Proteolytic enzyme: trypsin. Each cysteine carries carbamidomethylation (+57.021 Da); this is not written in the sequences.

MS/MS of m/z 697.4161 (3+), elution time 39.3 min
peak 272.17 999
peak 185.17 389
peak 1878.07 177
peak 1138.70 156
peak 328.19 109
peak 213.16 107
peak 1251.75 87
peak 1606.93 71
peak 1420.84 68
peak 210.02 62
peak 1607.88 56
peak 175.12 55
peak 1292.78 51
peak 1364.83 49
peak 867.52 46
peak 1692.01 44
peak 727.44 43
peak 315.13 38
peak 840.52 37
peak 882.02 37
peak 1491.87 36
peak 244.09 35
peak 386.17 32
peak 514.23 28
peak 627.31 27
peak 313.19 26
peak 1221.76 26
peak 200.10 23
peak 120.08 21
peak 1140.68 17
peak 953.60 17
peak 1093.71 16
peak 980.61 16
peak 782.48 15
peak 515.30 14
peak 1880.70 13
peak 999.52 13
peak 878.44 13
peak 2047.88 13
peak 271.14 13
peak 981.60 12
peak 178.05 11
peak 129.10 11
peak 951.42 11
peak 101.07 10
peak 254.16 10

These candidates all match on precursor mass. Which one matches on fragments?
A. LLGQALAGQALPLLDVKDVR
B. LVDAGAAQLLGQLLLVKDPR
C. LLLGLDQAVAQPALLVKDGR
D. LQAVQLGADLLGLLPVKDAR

B, which is LVDAGAAQLLGQLLLVKDPR.

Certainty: high
Interpreted peaks: 175.12 [y1], 272.17 [y2], 515.30 [y4], 727.44 [y6], 840.52 [y7], 953.60 [y8], 1138.70 [y10], 1251.75 [y11], 782.48 [y14^2], 1692.01 [y16], 882.02 [y17^2], 1878.07 [y18], 213.16 [b2], 328.19 [b3], 254.16 [y2-18], 185.17 [a2], 200.10 [int. AQ], 244.09 [int. DAG], 271.14 [int. AAQ], 313.19 [int. AQL], 315.13 [int. DAGA], 101.07 [imm Q]